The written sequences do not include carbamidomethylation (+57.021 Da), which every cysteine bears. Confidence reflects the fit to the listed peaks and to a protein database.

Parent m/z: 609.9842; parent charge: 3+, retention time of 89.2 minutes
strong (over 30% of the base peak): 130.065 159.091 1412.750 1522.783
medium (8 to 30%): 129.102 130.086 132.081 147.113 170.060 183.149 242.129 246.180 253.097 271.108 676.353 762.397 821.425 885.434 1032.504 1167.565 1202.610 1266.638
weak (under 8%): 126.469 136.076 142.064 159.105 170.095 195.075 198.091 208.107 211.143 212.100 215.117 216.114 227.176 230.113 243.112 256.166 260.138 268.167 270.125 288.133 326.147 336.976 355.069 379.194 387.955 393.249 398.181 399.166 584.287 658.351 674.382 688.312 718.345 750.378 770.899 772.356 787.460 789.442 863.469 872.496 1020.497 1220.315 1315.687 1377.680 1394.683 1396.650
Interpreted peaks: y1 +K at 147.113; y2 +V at 246.180; y3 +F at 393.249; y6 +NNE[+21.9819] at 772.356; y7 +I at 885.434; y8 +F at 1032.504; y10 +GL at 1202.610; y11 +L at 1315.687; y11 2+ at 658.351; y12 +P at 1412.750; y13 2+ +Q at 770.899; y14 2+ +T at 821.425; b2 +WT at 288.133; y1-H2O at 129.102; y1-NH3 at 130.086; y13-H2O at 1522.783; y13-NH3 2+ at 762.397; b2-H2O at 270.125; b3-H2O at 398.181; b3-NH3 at 399.166; b11-H2O at 1266.638; a2 at 260.138; PL-CO internal at 183.149; PL internal at 211.143; TQ-H2O internal at 212.100; TQ internal at 230.113; Imm-W at 159.091
Suggested sequence: WTQPLGLFINNEFVK with a sodium ion in place of a proton (+21.982 Da); the site is not settled [high, 90%]
Organism: Sordaria macrospora

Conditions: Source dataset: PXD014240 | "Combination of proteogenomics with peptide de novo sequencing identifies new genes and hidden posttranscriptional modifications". Derived from Sordaria macrospora. Digestion of the proteins employed trypsin.